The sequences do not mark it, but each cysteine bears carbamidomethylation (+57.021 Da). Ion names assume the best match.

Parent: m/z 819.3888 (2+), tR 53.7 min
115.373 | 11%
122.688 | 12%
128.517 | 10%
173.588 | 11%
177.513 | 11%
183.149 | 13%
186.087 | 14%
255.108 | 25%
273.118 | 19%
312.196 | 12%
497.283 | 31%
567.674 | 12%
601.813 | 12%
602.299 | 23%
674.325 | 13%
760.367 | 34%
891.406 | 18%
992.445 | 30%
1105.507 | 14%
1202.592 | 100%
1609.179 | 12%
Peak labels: b2 at 186.087, b3-H2O at 255.108, b3 at 273.118, y12-H2O²⁺ at 674.325, y7 at 760.367, y8 at 891.406, y9 at 992.445, y11 at 1202.592
Assignment: ANSYPITMSGGQQQR
Estimated confidence: probable
Share of listed intensity explained: 58%
Bond coverage: 6 of 14
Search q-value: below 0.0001
Protein's organism: Bacillus atrophaeus

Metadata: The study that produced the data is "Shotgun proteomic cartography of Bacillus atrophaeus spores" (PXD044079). Source species: Bacillus atrophaeus ATCC 9372. The sample: strain: ATCC 9372; material: spores; extract: SDS-PAGE single band, trypsin digest. The protease here was trypsin. Instrument = Q Exactive HF.